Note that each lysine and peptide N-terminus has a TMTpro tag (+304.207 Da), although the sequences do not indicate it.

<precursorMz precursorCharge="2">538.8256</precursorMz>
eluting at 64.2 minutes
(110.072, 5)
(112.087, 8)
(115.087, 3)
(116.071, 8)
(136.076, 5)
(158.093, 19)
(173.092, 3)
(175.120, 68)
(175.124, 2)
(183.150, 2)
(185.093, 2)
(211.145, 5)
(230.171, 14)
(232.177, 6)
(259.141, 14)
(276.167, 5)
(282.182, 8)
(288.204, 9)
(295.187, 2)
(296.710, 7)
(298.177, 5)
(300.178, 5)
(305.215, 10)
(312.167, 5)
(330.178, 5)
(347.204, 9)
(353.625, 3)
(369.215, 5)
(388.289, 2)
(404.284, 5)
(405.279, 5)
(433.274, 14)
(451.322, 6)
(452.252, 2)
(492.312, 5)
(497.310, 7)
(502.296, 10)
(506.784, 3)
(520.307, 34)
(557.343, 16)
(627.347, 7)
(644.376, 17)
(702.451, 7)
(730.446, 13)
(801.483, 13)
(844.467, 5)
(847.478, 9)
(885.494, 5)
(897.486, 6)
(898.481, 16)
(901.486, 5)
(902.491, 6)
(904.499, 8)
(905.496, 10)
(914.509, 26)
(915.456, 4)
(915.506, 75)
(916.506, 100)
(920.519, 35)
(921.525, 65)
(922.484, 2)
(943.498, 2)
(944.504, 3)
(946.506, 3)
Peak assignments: y1 175.120, y2 276.167, y3 347.204, y5 557.343, y6 644.376, b1 433.274, b2 520.307, b4 730.446, b5 801.483, y1-NH3 158.093, y2-NH3 259.141, y3-NH3 330.178, y6-NH3 627.347, b2-H2O 502.296, a1 405.279, a2 492.312, a4 702.451, int(PLA) 282.182, int(SPL) 298.177, int(SPLA) 369.215, R-NH3 immonium 112.087, cleaved tag 305.215
Rank 1: QSPLATR (confidence 99%)
Modifications: only the fixed ones
Formula: C40[13C]7H82N12[15N]2O14
Calculated mass: 1075.6310 Da
Precursor mass error: +5.2 ppm
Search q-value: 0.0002
Neutral mass: 1075.637 Da

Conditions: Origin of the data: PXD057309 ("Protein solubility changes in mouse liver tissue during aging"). The sample was obtained from Mus musculus. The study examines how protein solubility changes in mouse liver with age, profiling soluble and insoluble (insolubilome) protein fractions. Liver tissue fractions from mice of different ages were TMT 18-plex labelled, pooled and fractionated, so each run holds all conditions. Experimental condition: run type: fraction series; material: liver; fraction: 31. The proteins underwent trypsin digestion. The measurements used Orbitrap Exploris 480 as the mass spectrometer and HCD for fragmentation.